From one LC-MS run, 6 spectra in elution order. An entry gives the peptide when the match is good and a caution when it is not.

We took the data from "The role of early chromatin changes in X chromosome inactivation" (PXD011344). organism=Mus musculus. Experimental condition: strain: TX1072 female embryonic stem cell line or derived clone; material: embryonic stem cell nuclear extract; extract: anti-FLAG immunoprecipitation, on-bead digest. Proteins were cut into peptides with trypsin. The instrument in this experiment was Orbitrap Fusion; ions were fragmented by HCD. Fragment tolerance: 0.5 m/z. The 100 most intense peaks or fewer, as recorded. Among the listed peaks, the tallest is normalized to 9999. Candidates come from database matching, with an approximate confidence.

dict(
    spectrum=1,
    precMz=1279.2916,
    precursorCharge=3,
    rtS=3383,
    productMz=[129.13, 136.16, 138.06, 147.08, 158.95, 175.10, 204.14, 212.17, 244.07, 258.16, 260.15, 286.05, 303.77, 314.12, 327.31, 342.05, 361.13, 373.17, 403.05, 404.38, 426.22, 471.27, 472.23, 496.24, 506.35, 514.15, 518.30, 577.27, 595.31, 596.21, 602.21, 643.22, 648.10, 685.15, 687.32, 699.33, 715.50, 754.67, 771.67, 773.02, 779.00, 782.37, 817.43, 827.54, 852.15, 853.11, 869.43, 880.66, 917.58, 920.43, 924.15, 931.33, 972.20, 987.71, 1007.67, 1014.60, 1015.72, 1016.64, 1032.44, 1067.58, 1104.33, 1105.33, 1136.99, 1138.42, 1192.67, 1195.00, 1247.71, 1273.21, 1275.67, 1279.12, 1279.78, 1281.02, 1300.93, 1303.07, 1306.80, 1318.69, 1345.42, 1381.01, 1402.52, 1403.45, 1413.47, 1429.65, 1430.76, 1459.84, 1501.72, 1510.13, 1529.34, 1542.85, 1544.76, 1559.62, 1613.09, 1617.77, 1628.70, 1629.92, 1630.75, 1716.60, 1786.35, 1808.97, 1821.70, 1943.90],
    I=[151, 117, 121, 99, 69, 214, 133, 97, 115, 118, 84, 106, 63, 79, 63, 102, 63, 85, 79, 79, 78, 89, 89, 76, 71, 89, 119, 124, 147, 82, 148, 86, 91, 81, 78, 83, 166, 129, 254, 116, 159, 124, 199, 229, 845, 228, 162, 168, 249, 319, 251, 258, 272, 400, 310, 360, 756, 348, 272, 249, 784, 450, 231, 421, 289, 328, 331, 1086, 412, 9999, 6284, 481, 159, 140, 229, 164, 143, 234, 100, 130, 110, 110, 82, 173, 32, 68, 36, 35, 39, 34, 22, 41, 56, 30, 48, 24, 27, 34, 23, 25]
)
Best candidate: RAVSTSPYLGSLSNGYAHPSGTALHYDDVPCVNGSLK picked at isotope +2 [0.45] / RAVSTSPYLGSLSN[+0.9840]GYAHPSGTALHYDDVPCVNGSLK picked at isotope +1 [0.45] / RAVSTSPYLGSLSNGYAHPSGTALHYDDVPCVN[+0.9840]GSLK picked at isotope +1 [0.05]
Deamidation and a 13C precursor both add about 1 Da.
Taxon: Mus musculus
Fragment assignments for the first candidate: 1138.42 = b_23++ | 1195.00 = b_24++ | 1032.44 = b_10+ | 931.33 = b_18++ | 827.54 = b_16++ | 817.43 = y_8+ | 1459.84 = b_28++ | 602.21 = b_6+ | 782.37 = y_22+++ | 518.30 = y_5+ | 258.16 = b_5++ | 136.16 = imm Y | 1429.65 = y_13-NH3+ | 1402.52 = b_27++ | 147.08 = y_1+ | 260.15 = y_2+ | 699.33 = b_7+ | 1430.76 = y_13-NH3+ M+1 | 404.38 = y_4+ | 327.31 = b_3+ | 1630.75 = y_15+ | 1542.85 = y_14-NH3+

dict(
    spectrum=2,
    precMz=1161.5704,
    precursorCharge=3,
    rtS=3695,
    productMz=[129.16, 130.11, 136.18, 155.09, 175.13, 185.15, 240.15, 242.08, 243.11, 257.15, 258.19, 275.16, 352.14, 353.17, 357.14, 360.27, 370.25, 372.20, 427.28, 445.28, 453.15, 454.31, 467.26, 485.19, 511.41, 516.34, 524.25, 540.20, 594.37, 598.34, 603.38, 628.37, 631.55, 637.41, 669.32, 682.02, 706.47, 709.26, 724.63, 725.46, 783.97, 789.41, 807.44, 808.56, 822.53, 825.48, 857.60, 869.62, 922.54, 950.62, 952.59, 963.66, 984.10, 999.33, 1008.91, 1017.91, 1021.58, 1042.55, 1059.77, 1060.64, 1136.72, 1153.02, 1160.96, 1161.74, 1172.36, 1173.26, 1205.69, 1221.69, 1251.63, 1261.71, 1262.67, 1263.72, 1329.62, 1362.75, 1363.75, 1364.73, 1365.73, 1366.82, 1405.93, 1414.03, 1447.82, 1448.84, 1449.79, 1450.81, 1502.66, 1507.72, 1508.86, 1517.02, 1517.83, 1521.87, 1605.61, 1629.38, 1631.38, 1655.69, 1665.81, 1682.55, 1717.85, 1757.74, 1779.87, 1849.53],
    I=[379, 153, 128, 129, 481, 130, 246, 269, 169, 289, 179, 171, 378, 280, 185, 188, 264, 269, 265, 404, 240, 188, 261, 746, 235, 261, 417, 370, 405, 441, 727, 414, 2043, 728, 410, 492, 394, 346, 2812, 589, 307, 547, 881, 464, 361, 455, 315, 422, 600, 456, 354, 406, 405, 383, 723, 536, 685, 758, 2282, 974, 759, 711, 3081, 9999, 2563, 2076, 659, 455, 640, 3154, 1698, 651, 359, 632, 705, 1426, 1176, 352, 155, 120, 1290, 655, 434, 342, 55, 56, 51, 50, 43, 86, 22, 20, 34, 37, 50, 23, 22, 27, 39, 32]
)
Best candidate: DVHTALSTPGSGQLPGTN[+0.9840]DLASTPGSGSSSVSAGLQK [0.60] / DVHTALSTPGSGQLPGTNDLASTPGSGSSSVSAGLQK picked at isotope +1 [0.15]
Deamidation and a 13C precursor both add about 1 Da.
Fragment assignments for the first candidate: 1261.71 = y_14+ | 1059.77 = y_23++ | 631.55 = y_14++ | 1262.67 = y_14+ M+1 | 1364.73 = b_14+ | 1365.73 = b_14+ M+1 | 807.44 = b_8-H2O+ | 637.41 = b_6+ | 603.38 = y_6+ | 1251.63 = b_13+ | 1362.75 = y_15+ | 922.54 = b_9+ | 789.41 = y_8+ | 1017.91 = b_21++ | 682.02 = y_15++ | 808.56 = b_8-H2O+ M+1 | 825.48 = b_8+ | 1449.79 = y_16+ | 524.25 = b_5+ | 963.66 = y_10+ | 445.28 = y_4+ | 706.47 = b_7-H2O+ | 129.16 = y_1-H2O+ | 352.14 = b_3+ | 1329.62 = y_29++ | 1450.81 = y_16+ M+1 | 257.15 = y_2-H2O+ | 427.28 = y_4-H2O+ | 516.34 = y_5+ | 453.15 = b_4+ | 275.16 = y_2+

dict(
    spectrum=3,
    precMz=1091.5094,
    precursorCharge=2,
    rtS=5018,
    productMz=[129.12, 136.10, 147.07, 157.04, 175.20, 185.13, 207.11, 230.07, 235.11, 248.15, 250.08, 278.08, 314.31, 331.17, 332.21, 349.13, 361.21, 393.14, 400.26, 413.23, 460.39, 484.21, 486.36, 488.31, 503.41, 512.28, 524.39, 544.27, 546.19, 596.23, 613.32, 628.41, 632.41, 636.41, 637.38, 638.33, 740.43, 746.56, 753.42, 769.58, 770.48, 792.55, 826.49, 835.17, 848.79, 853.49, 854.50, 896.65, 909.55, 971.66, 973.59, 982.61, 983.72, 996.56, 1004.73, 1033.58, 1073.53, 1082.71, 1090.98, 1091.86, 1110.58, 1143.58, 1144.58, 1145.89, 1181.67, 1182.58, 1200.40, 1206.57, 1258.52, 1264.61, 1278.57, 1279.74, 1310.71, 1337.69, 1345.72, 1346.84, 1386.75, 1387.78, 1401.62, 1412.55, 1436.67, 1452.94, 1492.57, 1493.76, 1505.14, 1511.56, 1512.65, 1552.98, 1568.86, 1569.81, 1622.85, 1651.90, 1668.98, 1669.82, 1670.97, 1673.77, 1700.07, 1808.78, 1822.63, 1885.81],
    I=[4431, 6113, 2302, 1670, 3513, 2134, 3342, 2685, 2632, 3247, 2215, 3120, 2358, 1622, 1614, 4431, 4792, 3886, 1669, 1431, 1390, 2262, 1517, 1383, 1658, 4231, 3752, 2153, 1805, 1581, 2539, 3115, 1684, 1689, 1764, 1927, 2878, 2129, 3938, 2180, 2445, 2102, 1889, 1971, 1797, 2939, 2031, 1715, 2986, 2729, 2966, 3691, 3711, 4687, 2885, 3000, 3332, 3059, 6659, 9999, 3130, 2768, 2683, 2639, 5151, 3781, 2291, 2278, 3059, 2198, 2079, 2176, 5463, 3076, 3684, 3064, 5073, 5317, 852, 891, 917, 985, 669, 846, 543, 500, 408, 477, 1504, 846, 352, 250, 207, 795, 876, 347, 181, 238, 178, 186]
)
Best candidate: SFNYTGDSQAQELCLYLTK picked at isotope +1 [0.85]
Cleavages seen: 14 of 18; Taxon: Mus musculus; Order not shown by the fragments: S1-F2, G6-Q9
Fragment assignments: 136.10 = imm Y | 1181.67 = y_10+ | 361.21 = y_3+ | 129.12 = y_1-H2O+ | 349.13 = b_3+ | 512.28 = b_4+ | 1182.58 = y_10+ M+1 | 524.39 = y_4+ | 982.61 = y_8+ | 207.11 = a_2+ | 248.15 = y_2+ | 1110.58 = y_9+ | 853.49 = y_7+ | 740.43 = y_6+ | 235.11 = b_2+ | 613.32 = b_5+ | 147.07 = y_1+ | 484.21 = a_4+ | 854.50 = y_7+ M+1 | 637.38 = y_5+ | 331.17 = b_3-H2O+ | 596.23 = b_5-NH3+ | 1568.86 = y_14+ | 1670.97 = y_15+ M+1 | 1493.76 = y_13-H2O+ | 1569.81 = y_14+ M+1 | 1669.82 = y_15+ | 1651.90 = y_15-H2O+

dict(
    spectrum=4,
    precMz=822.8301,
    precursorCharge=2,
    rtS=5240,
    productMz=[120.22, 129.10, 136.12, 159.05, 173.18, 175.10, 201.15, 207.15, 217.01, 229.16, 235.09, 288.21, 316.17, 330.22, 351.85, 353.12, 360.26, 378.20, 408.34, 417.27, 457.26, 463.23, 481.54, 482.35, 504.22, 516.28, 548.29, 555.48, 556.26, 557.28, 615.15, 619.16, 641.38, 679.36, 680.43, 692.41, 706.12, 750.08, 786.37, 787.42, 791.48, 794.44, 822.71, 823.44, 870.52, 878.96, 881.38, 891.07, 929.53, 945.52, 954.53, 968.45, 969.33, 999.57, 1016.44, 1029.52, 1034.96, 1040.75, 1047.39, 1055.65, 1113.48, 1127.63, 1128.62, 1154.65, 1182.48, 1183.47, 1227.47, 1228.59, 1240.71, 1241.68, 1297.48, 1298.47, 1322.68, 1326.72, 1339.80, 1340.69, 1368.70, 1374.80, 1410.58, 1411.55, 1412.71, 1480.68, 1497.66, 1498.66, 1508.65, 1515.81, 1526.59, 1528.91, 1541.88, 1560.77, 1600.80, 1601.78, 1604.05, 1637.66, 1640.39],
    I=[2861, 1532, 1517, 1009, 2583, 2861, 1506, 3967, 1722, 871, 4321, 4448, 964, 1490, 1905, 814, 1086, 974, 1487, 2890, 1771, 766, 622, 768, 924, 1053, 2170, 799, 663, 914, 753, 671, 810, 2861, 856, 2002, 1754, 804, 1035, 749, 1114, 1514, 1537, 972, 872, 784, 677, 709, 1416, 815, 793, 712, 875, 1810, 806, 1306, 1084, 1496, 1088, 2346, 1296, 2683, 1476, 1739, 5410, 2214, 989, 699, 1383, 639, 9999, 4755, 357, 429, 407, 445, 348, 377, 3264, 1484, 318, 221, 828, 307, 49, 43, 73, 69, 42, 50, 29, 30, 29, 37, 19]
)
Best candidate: FSLDCP[+15.9949]SCD[-18.0106]MMELR [0.30] / FSLDCPSCD[-18.0106]M[+15.9949]MELR [0.30] / FSLDCPS[-18.0106]CDM[+15.9949]MELR [0.20]
The site of the modification is ambiguous.
Fragment assignments for the first candidate: 1297.48 = y_11+ | 1182.48 = y_10+ | 1298.47 = y_11+ M+1 | 288.21 = y_2+ | 235.09 = b_2+ | 207.15 = a_2+ | 1410.58 = y_12+ | 417.27 = y_3+ | 175.10 = y_1+ | 679.36 = y_5+ or b_6+ | 1183.47 = y_10+ M+1 | 548.29 = y_4+ | 330.22 = b_3-H2O+ | 1411.55 = y_12+ M+1 | 1497.66 = y_13+ | 463.23 = b_4+ | 1498.66 = y_13+ M+1 | 1480.68 = y_13-NH3+

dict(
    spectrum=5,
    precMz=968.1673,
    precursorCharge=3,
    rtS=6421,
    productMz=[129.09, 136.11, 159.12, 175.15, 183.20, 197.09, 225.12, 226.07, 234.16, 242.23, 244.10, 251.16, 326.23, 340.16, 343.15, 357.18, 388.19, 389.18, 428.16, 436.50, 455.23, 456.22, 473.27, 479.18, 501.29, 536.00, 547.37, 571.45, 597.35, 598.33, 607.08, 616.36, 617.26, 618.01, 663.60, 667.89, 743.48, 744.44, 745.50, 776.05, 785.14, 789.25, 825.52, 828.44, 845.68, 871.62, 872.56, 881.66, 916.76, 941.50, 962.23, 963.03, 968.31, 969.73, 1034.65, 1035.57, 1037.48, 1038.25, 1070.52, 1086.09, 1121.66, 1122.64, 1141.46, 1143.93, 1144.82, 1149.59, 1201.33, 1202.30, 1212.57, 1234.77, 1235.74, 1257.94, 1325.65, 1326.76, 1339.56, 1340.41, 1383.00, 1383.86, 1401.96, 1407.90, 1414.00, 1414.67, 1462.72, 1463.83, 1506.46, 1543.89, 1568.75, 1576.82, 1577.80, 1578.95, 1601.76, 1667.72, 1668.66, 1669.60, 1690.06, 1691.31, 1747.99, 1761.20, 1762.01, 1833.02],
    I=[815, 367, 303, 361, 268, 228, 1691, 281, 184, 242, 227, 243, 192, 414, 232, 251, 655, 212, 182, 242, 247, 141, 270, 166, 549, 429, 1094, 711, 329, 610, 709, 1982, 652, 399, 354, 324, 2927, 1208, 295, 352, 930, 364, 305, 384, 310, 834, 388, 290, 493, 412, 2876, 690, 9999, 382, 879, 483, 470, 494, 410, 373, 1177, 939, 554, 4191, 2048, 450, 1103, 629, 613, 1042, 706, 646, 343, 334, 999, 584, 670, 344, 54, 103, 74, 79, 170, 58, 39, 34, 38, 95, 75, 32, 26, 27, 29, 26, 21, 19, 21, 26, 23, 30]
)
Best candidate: HSYLDPDLEAAINEVLSYKPVPFQR picked at isotope +1 [0.95]
Cleavages seen: 21 of 24; Taxon: Mus musculus; Order not shown by the fragments: P20-V21, P22-Q24
Fragment assignments: 1143.93 = y_20++ | 743.48 = y_6+ | 962.23 = parent-H2O+++ | 616.36 = b_5+ | 225.12 = b_2+ | 744.44 = y_6+ M+1 | 1121.66 = y_9+ | 1201.33 = y_21++ | 547.37 = y_4+ | 1234.77 = y_10+ | 1339.56 = y_23++ | 1122.64 = y_9+ M+1 | 785.14 = b_14++ | 1034.65 = y_8+ | 871.62 = y_7+ | 571.45 = b_10++ | 607.08 = b_11++ | 1235.74 = y_10+ M+1 | 1383.00 = y_24++ | 388.19 = b_3+ | 617.26 = b_5+ M+1 | 1257.94 = y_22++ | 1212.57 = b_11+ | 598.33 = b_5-H2O+ | 1141.46 = b_10+ | 501.29 = b_4+ | 916.76 = y_16++ | 1035.57 = y_8+ M+1 | 1037.48 = y_18++ | 536.00 = b_9++ | 941.50 = b_8+ | 1070.52 = b_9+ | 872.56 = y_7+ M+1 | 828.44 = b_7+ | 136.11 = imm Y | 789.25 = y_13++ | 175.15 = y_1+ | 663.60 = b_12++ | 776.05 = b_14-H2O++ | 1325.65 = b_12+ | 1326.76 = b_12+ M+1 | 845.68 = y_14++ | 825.52 = b_15-H2O++ | 473.27 = a_4+ | 357.18 = b_6++ | 251.16 = b_4++ | 436.50 = y_7++ | 197.09 = a_2+ | 389.18 = b_3+ M+1 | 1462.72 = y_12+ | 1576.82 = y_13+ | 1577.80 = y_13+ M+1 | 1463.83 = y_12+ M+1 | 1568.75 = b_14+ | 1690.06 = y_14+

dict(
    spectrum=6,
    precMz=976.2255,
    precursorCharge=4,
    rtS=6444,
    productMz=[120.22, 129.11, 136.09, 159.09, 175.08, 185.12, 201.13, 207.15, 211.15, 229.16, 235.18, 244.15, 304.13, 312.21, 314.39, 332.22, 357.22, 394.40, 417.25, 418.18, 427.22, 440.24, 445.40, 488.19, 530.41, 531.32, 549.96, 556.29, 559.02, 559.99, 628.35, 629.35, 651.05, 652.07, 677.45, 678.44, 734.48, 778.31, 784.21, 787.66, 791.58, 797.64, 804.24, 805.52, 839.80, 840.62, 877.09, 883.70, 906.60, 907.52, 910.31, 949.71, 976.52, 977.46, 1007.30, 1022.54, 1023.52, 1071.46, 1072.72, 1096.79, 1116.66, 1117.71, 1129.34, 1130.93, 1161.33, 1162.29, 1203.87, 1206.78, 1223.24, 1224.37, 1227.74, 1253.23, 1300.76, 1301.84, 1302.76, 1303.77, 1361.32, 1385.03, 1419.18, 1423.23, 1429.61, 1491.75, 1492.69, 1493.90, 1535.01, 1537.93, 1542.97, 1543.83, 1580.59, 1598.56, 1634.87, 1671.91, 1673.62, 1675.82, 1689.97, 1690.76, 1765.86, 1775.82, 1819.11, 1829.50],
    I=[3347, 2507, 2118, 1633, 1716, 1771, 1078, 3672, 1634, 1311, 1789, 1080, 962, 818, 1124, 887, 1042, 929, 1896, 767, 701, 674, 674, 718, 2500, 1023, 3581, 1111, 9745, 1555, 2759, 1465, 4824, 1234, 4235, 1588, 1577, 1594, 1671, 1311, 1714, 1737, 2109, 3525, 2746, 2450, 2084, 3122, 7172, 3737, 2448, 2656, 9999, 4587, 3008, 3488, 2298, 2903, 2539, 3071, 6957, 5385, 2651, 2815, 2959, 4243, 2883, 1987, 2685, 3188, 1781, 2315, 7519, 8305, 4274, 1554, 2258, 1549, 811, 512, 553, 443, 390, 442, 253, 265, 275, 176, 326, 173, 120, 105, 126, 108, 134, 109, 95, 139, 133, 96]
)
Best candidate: FSCTDCEPM[+15.9949]VID[-18.0106]KLPFDKYELEPSPLTQFILER [0.25] / FSCTD[-18.0106]CEPM[+15.9949]VIDKLPFDKYELEPSPLTQFILER [0.20] / FSCT[-18.0106]DCEPM[+15.9949]VIDKLPFDKYELEPSPLTQFILER [0.15] / FSCTDCE[-18.0106]PM[+15.9949]VIDKLPFDKYELEPSPLTQFILER [0.15]
The site of the modification is ambiguous.
Fragment assignments for the first candidate: 559.02 = y_9++ | 1301.84 = b_22++ | 1300.76 = y_11+ | 906.60 = y_7+ | 1116.66 = y_9+ | 1117.71 = y_9+ M+1 | 651.05 = y_11++ | 677.45 = y_5+ | 907.52 = y_7+ M+1 | 207.15 = a_2+ | 805.52 = y_6+ | 120.22 = imm F | 1007.30 = y_25+++ | 1203.87 = y_10+ | 1129.34 = b_10+ | 530.41 = y_4+ | 136.09 = imm Y | 417.25 = y_3+ | 235.18 = b_2+ | 175.08 = y_1+ | 678.44 = y_5+ M+1 | 734.48 = b_13++ | 787.66 = b_20+++ | 531.32 = y_4+ M+1 | 304.13 = y_2+ | 1580.59 = b_14+ | 1542.97 = y_13+ | 1543.83 = y_13+ M+1 | 1671.91 = y_14+